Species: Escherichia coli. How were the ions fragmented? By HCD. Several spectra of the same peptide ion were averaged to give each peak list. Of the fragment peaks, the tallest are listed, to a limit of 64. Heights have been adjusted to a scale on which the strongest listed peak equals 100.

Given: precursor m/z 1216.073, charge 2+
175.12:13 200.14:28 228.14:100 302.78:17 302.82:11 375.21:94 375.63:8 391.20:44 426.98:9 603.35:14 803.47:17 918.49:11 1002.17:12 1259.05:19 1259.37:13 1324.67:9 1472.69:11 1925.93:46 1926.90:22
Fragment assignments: y1 175.12; y3 391.20; y5 603.35; y7 803.47; y8 918.49; y16 1925.93; b2 228.14; b3 375.21; a2 200.14; y16 13C 1926.90
Top candidate: (+57.02)-VAFMPWNGYNFEDSILVSER (90%)
Chemical formula: C111H159N27O33S; Intensity explained: 78%; Bond coverage: 8 of 19; Protein match: DNA-directed RNA polymerase subunit beta (rpoB, P0A8V2); Position in protein: 802-821; Organism: Escherichia coli; Stretches of unproven order: V1-A2, P5-E12, S14-I15, L16-V17, S18-E19